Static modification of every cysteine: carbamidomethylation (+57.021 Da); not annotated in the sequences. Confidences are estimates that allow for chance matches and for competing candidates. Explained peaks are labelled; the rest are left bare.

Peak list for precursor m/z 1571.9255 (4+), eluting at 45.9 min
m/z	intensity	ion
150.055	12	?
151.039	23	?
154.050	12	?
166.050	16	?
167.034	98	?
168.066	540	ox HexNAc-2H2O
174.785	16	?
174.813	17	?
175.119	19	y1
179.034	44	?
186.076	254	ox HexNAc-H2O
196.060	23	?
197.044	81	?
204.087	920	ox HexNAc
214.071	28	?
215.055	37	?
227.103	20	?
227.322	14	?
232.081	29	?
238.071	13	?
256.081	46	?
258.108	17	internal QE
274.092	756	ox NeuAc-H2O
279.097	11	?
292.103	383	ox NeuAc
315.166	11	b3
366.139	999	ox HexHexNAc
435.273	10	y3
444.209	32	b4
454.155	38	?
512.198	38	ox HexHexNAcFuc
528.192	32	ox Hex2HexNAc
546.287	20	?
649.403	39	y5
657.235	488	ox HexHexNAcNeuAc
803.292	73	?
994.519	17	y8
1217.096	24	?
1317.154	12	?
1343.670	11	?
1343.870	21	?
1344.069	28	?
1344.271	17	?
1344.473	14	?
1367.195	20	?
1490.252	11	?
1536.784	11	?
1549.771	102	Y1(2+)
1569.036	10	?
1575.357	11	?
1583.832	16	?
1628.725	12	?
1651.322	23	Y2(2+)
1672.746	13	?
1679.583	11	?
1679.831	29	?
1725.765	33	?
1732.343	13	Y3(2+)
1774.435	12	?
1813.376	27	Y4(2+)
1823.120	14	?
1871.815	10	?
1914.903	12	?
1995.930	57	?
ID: SVQEIQATFFYFTPNKTEDTIFLR with an N-glycan of about 3389 Da, composition not settled 90%
Measured neutral mass: 6283.673 Da

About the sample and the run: Sample conditions: material: plasma. Digestion enzyme: trypsin. The method of fragmentation was HCD.